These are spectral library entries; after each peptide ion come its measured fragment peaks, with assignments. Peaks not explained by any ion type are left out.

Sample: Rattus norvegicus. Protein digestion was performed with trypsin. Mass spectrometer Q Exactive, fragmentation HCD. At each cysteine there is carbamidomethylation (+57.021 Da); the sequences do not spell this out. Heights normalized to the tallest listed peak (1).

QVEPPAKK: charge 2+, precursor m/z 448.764
<peaks>
(147.11 1.00) [y1]
(200.14 0.35) [a2]
(210.12 0.15) [b2-H2O]
(211.11 0.16) [b2-NH3]
(228.13 0.12) [b2]
(275.21 0.21) [y2]
(297.19 0.15) [int(PAK)]
(339.16 0.19) [b3-H2O]
(394.25 0.24) [int(PPAK)]
(443.30 0.33) [y4]
(540.35 0.95) [y5]
(604.30 0.12) [b6-H2O]
(651.38 0.27) [y6-H2O]
(669.39 0.15) [y6]
</peaks>
Match confidence: probable, 95%

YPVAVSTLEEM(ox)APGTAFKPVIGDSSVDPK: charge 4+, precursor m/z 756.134
<peaks>
(147.11 0.15) [y1]
(226.15 0.12) [y2-H2O]
(244.17 1.00) [y2]
(256.13 0.08) [int(PGT)]
(261.12 0.06) [b2]
(268.17 0.12) [int(PVA)]
(327.17 0.10) [int(APGT)]
(359.19 0.07) [y3]
(367.23 0.10) [int(PVAV)]
(431.23 0.09) [b4]
(474.23 0.08) [int(PGTAF)]
(530.29 0.11) [b5]
(602.33 0.14) [int(PGTAFK)]
(700.37 0.09) [b7-H2O]
(718.38 0.06) [b7]
(804.37 0.12) [y8]
(831.46 0.11) [b8]
(857.96 0.19) [y17++]
(917.45 0.07) [y9]
(960.51 0.15) [b9]
(1089.54 0.17) [b10]
(1113.58 0.31) [y11]
</peaks>
Match confidence: confident, 99%

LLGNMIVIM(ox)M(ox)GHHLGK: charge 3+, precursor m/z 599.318
<peaks>
(147.11 0.11) [y1]
(199.18 1.00) [a2]
(204.13 0.17) [y2]
(227.18 0.21) [b2]
(285.16 0.10) [int(LGN)]
(303.11 0.39) [int(GNM)]
(317.22 0.12) [y3]
(416.20 0.17) [int(LGNM)]
(454.28 0.11) [y4]
(591.34 0.07) [y5]
(648.35 0.06) [y6]
(731.40 0.06) [y7-CH4SO]
(753.39 0.07) [y14-CH4SO++]
(785.38 0.07) [y14++]
(795.38 0.05) [y7]
(878.43 0.12) [y8-CH4SO]
(898.48 0.06) [precursor++]
(942.42 0.15) [y8]
(1055.50 0.12) [y9]
(1090.58 0.21) [y10-CH4SO]
(1154.58 0.19) [y10]
</peaks>
Match confidence: confident, 99%

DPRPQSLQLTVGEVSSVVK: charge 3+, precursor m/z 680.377
<peaks>
(147.11 0.21) [y1]
(173.13 0.25) [y3++]
(246.18 0.09) [y2]
(432.28 0.08) [y4]
(461.74 0.11) [b8++]
(479.27 0.07) [int(PRPQ)]
(519.31 0.12) [y5]
(559.80 0.06) [b10-H2O++]
(566.31 0.18) [int(PRPQS)]
(618.38 0.18) [y6]
(663.32 0.08) [b6-H2O]
(747.42 0.10) [y7]
(794.42 0.22) [b7]
(804.45 1.00) [y8]
(903.51 0.39) [y9]
(922.48 0.28) [b8]
(923.48 0.28) [b8 isotope]
(1004.57 0.39) [y10]
(1117.63 0.10) [y11]
(1118.61 0.13) [b10-H2O]
</peaks>
Match confidence: confident, 99%

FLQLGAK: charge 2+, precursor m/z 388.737
<peaks>
(147.11 0.49) [y1]
(200.14 0.09) [y2-H2O]
(201.12 0.14) [y2-NH3]
(218.15 0.10) [y2]
(233.17 0.72) [a2]
(242.15 0.14) [int(LGA)]
(261.16 0.08) [b2]
(275.17 0.31) [y3]
(370.21 0.09) [int(QLGA)]
(499.29 0.41) [y5-NH3]
(516.31 0.37) [y5]
(559.32 1.00) [b5]
(629.40 0.35) [y6]
(630.35 0.68) [b6]
</peaks>
Match confidence: confident, 98%

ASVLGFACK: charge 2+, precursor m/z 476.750
<peaks>
(147.11 0.22) [y1]
(159.08 0.17) [b2]
(240.13 0.67) [b3-H2O]
(258.15 0.17) [b3]
(276.14 0.10) [int(GFA)]
(289.13 0.11) [y2-H2O]
(307.14 0.47) [y2]
(378.18 0.25) [y3]
(441.23 0.13) [y8++]
(525.25 0.16) [y4]
(582.27 1.00) [y5]
(695.35 0.71) [y6]
(794.42 0.13) [y7]
</peaks>
Match confidence: confident, 99%